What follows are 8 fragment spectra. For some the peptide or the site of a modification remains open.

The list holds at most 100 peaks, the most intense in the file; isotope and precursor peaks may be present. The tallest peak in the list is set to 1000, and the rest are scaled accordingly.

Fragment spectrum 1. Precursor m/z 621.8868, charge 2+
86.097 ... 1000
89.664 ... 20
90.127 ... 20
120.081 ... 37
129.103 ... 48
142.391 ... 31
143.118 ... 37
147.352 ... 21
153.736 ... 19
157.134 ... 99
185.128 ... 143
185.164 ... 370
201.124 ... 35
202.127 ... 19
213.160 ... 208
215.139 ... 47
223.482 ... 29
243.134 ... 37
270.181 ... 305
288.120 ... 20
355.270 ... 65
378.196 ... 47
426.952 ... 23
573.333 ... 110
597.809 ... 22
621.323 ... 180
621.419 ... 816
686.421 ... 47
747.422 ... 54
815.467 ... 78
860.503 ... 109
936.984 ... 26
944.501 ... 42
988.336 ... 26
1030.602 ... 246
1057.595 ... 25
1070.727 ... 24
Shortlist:
* IVGIITVTDLAK, high, 90%
Modified residues: none
Monoisotopic mass: 1241.7595 Da
Organism: Nitrososphaera viennensis
Order not fixed by the main ion series: I1-V2, T6-K12
Peak labels: 86.097 is imm. L/I, 185.164 is a2+, 270.181 is b3+, 1030.602 is y10+, 213.160 is b2+, 185.128 is int. LA, 860.503 is y8+, 157.134 is int. LA-CO, 747.422 is y7+, 129.103 is y1-H2O+, 215.139 is int. IT, 201.124 is y2-NH3+

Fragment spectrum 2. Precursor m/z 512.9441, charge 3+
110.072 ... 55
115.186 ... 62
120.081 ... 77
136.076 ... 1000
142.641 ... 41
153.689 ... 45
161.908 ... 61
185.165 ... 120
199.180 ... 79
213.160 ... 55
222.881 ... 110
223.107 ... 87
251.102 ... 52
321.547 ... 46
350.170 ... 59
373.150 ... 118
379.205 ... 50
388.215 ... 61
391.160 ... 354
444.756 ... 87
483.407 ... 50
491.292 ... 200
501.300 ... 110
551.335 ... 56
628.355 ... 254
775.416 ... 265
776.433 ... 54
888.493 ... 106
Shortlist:
* EGSYVLLFHTSRK, high, 90%
Modified residues: none
Monoisotopic mass: 1535.8096 Da
Organism: Nitrososphaera viennensis
Order not fixed by the main ion series: E1-V5, T10-K13
Peak labels: 136.076 is imm. Y, 775.416 is y6+, 628.355 is y5+, 491.292 is y4+, 185.165 is int. VL-CO, 501.300 is y8++, 888.493 is y7+, 223.107 is int. SY-CO, 444.756 is y7++, 120.081 is imm. F, 388.215 is y6++, 350.170 is int. SYV, 110.072 is imm. H, 213.160 is int. VL, 251.102 is int. SY, 379.205 is y6-H2O++

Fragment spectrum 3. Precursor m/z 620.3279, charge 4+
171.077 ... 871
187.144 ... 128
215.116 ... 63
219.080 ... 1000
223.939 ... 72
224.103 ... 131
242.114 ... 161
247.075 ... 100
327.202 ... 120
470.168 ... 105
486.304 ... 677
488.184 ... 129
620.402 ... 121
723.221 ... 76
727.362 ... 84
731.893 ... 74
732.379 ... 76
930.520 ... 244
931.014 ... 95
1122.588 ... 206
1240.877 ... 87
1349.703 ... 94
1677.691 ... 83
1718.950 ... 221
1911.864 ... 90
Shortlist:
* DMGTTIAAGVVLNITEKYDPNKK, high, 90%
Modified residues: none
Monoisotopic mass: 2477.2836 Da
Organism: Nitrososphaera viennensis
Order not fixed by the main ion series: D1-M2, G3-I6, A7-V11, N13-I14, T15-D19, P20-K23
Peak labels: 219.080 is a2+, 486.304 is y4+, 930.520 is y17++, 1122.588 is y9+, 488.184 is b5-H2O+, 327.202 is int. VLN, 247.075 is b2+, 931.014 is y17++ isotope, 1349.703 is y11+, 731.893 is y12++

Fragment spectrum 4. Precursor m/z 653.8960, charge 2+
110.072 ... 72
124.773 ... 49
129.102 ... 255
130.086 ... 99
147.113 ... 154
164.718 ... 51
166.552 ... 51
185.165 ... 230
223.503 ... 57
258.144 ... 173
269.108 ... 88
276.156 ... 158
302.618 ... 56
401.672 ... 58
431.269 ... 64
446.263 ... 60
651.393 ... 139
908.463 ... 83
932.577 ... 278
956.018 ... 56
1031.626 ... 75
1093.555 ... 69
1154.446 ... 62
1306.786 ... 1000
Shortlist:
* AGVRVPAPIAVEK, high, 90%
Modified residues: none
Monoisotopic mass: 1305.7769 Da
Organism: Nitrososphaera viennensis
Order not fixed by the main ion series: A1-A7, P8-I9
Peak labels: 1306.786 is prec+, 932.577 is b10+, 129.102 is y1-H2O+, 258.144 is y2-H2O+, 276.156 is y2+, 147.113 is y1+, 651.393 is b7+, 130.086 is y1-NH3+, 1031.626 is b11+, 431.269 is b9++, 446.263 is y4+

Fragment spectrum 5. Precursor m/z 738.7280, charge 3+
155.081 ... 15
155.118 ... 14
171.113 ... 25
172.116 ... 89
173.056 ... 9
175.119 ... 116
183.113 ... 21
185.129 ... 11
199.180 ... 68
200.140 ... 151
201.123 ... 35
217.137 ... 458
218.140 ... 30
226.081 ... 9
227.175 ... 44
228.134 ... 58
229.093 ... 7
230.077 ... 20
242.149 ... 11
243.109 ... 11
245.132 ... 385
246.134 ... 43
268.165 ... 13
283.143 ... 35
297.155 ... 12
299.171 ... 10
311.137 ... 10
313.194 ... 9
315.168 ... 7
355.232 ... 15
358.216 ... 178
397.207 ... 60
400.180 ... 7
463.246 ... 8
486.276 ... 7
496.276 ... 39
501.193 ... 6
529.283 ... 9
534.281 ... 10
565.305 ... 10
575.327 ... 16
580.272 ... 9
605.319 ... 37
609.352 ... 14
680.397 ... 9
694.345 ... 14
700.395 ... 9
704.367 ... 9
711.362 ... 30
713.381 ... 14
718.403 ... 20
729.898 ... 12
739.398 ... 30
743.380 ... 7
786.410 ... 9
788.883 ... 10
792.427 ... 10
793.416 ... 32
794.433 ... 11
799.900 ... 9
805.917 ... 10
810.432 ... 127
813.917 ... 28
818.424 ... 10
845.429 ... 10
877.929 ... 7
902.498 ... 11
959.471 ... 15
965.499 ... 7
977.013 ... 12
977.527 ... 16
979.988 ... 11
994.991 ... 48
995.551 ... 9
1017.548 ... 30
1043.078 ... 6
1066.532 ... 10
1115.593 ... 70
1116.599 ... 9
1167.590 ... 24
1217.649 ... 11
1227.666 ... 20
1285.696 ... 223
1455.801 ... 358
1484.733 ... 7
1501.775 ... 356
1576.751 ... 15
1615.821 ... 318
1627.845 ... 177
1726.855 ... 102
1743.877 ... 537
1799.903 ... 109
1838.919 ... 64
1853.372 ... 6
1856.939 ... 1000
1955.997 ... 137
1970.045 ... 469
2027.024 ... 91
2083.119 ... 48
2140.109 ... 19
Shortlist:
* MLLLQNPSTLNREETWLR, high, 90%
Modified residues: none
Monoisotopic mass: 2213.1627 Da
Organism: Nitrososphaera viennensis
Order not fixed by the main ion series: P7-E13, T15-L17
Peak labels: 1743.877 is y14+, 1970.045 is y16+, 217.137 is a2+, 245.132 is b2+, 1501.775 is y12+, 1615.821 is y13+, 358.216 is b3+, 200.140 is int. LN-CO, 175.119 is y1+, 1726.855 is y14-NH3+, 199.180 is int. LL-CO, 228.134 is int. LN, 2083.119 is y17+, 227.175 is int. LL, 246.134 is b2+ isotope, 218.140 is a2+ isotope, 575.327 is y4+, 355.232 is int. LLQ, 694.345 is y11-NH3++, 977.013 is y16-NH3++, 242.149 is int. LQ, 243.109 is int. QN, 704.367 is y5+, 799.900 is y13-NH3++, 400.180 is int. NPST

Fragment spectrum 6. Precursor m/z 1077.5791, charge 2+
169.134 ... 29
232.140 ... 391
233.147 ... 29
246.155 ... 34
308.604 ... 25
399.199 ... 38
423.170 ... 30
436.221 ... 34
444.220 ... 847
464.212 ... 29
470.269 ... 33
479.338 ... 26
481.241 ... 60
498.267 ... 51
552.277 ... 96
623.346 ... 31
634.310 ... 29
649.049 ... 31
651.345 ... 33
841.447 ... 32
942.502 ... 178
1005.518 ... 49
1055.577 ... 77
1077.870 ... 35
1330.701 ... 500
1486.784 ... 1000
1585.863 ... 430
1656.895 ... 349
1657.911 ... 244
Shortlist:
* IGNNVAVGVSSTITGGVAIPDGR, high, 90%
Modified residues: none
Monoisotopic mass: 2153.1440 Da
Organism: Nitrososphaera viennensis
Order not fixed by the main ion series: I1-N4, G8-V9, S10-T12, G15-I19, P20-D21, G22-R23
Peak labels: 1486.784 is y16+, 444.220 is y4+, 1330.701 is y14+, 1585.863 is y17+, 232.140 is y2+, 1656.895 is y18+, 1657.911 is y18+ isotope, 942.502 is y10+, 552.277 is b6-NH3+, 1055.577 is y11+, 481.241 is b5-NH3+, 498.267 is b5+, 399.199 is b4+, 651.345 is b7-NH3+, 470.269 is a5+, 841.447 is y9+

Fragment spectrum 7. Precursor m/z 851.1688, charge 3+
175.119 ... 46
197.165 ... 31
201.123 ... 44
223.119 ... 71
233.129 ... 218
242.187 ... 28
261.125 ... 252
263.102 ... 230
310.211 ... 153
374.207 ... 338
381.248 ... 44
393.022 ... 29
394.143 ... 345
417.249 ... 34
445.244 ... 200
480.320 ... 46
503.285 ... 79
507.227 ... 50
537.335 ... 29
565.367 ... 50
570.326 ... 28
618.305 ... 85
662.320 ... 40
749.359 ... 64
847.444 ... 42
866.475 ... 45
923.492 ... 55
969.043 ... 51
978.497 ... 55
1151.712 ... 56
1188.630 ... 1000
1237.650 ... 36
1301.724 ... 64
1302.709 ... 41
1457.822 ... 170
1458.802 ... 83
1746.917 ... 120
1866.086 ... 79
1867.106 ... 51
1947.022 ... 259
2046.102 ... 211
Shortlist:
* LKPYLAPVLVGVLPLMTKDGLGEK, high, 90%
Modified residues: none
Monoisotopic mass: 2550.4859 Da
Organism: Nitrososphaera viennensis
Order not fixed by the main ion series: L1-K2, P3-L5, P7-V10, P14-L15, T17-K18, G20-K24
Peak labels: 1188.630 is y11+, 374.207 is int. PYL, 445.244 is int. PYLA, 1457.822 is y14+, 310.211 is int. PVL, 618.305 is y6+, 503.285 is y5+, 1866.086 is y18+, 1301.724 is y12+, 1151.712 is b11+, 978.497 is y9+, 969.043 is y19++, 381.248 is int. LAPV, 847.444 is y8+, 242.187 is b2+

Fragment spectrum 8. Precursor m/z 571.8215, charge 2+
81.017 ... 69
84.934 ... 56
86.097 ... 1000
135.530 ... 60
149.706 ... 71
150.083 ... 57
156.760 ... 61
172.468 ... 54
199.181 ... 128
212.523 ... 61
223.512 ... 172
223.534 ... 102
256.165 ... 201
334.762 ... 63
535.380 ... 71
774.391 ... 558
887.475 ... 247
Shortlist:
* AALISFFFAR, low, 60%
Peak labels: 86.097 is imm. L/I, 774.391 is y6+, 887.475 is y7+, 256.165 is b3+

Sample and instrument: The analysed material came from Nitrososphaera viennensis EN76. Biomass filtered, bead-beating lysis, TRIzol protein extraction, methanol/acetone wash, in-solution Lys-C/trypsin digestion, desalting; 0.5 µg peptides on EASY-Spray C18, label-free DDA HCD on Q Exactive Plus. The peptides result from digestion with trypsin. Note that the instrument was Q Exactive Plus. Peaks come from MaxQuant's processed lists, in which most multiply charged fragments are given as 1+.